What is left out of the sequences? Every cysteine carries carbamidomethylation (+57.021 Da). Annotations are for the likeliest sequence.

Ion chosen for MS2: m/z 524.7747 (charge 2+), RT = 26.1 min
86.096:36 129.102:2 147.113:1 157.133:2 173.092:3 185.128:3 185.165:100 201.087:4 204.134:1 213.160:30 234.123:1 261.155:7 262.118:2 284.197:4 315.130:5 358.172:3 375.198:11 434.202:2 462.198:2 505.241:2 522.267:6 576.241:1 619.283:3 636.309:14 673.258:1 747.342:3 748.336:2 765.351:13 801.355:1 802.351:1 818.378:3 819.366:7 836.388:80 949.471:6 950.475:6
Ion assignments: y1 +K (147.113), y2 +G (204.134), y3 +G (261.155), y4 +N (375.198), y5 +F (522.267), y6 +N (636.309), y7 +E (765.351), y8 +A (836.388), y9 +I (949.471), b2 +VI (213.160), b3 +A (284.197), y1-18 (129.102), y4-17 (358.172), y5-17 (505.241), y6-17 (619.283), y7-18 (747.342), y8-18 (818.378), y8-17 (819.366), a2 (185.165), int IA-28 (157.133), int AE-28 (173.092), int IA (185.128), int AE (201.087), int NF-28 (234.123), int NF (262.118), int AEN (315.130), int AENF (462.198), L/I immonium (86.096), y9 iso1 (950.475)
Sequence: VIAENFNGGK [0.99]
Chemical formula: C46H73N13O15
Calculated monoisotopic mass: 1047.5349 Da
Error: -0.1 ppm
Explained intensity: 98%
Protein: Outer membrane lipoprotein Omp28 (PI172_0079, A0AAD1F679)
Position in protein: 79-88
Observed mass: 1047.535 Da
Residues whose order the peaks leave open: none

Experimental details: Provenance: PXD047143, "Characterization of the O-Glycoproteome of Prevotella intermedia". Sample from Prevotella intermedia ATCC 25611 = DSM 20706. Recorded for this sample: strain: ATCC 25611. The sample was digested using trypsin. Instrument of acquisition: Orbitrap Fusion Lumos.